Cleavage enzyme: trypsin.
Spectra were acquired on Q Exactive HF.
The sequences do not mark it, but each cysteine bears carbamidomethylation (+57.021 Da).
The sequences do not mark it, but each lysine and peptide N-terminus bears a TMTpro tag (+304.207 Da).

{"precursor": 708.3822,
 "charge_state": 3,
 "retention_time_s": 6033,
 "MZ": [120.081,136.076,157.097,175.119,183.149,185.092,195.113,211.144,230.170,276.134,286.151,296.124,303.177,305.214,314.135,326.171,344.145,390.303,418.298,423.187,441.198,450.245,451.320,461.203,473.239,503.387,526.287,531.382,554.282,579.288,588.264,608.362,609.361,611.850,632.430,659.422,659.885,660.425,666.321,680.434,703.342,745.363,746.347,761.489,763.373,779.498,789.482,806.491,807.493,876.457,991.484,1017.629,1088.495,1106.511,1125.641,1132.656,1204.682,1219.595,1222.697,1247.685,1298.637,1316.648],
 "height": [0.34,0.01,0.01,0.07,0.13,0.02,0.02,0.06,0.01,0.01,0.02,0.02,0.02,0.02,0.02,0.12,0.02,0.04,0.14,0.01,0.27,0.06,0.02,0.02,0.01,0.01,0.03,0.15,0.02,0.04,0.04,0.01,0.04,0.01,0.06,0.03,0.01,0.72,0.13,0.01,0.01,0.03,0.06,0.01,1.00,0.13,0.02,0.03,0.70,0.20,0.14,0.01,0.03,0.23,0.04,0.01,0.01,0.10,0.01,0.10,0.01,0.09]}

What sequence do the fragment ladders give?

Precursor record: m/z 708.3822 | charge 3+ | neutral mass 2122.125 Da.

We read the y series from the C-terminus, starting from water plus a proton (19.018):
y1 175.119: +156.101 = R
y2 303.177: +128.058 = Q
y3 450.245: +147.068 = F
y4 579.288: +129.043 = E
y5 666.321: +87.033 = S
y6 763.373: +97.052 = P
y7 876.457: +113.084 = L/I
y8 991.484: +115.027 = D
y9 1106.511: +115.027 = D
y10 1219.595: +113.084 = L/I
y11 1316.648: +97.053 = P
Final y -> MH+: 806.48 = a gap, left open

b series | from N-terminus | start H+ (1.007):
b1 418.298: +417.291 = L/I with the terminal +304.21
b2 531.382: +113.084 = L/I
b3 660.425: +129.043 = E
b4 807.493: +147.068 = F
b6 1017.629: +210.136 = a gap consistent with L/I + P
b7 1132.656: +115.027 = D
b8 1247.685: +115.029 = D

The peptide assignment is LLEFPLDDLPSEFQR, for which the calculated mass is 2122.127 Da. The mass differences alone cannot distinguish L from I.

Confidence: confident
Fragment matches: 175.119 is y1; 303.177 is y2; 450.245 is y3; 579.288 is y4; 666.321 is y5; 763.373 is y6; 876.457 is y7; 991.484 is y8; 1106.511 is y9; 1219.595 is y10; 1316.648 is y11; 418.298 is b1; 531.382 is b2; 660.425 is b3; 807.493 is b4; 1017.629 is b6; 1132.656 is b7; 1247.685 is b8; 286.151 is y2-NH3; 745.363 is y6-H2O; 746.347 is y6-NH3; 1088.495 is y9-H2O; 1298.637 is y11-H2O; 789.482 is b4-H2O; 390.303 is a1; 503.387 is a2; 632.430 is a3; 779.498 is a4; 157.097 is internal PS-CO; 183.149 is internal PL-CO; 185.092 is internal PS; 211.144 is internal PL; 276.134 is internal FQ; 296.124 is internal PSE-H2O; 314.135 is internal PSE; 326.171 is internal PLD; 344.145 is internal LDD; 441.198 is internal PLDD; 461.203 is internal PSEF; 473.239 is internal FPLD; 554.282 is internal PLDDL; 120.081 is F immonium; 305.214 is cleaved tag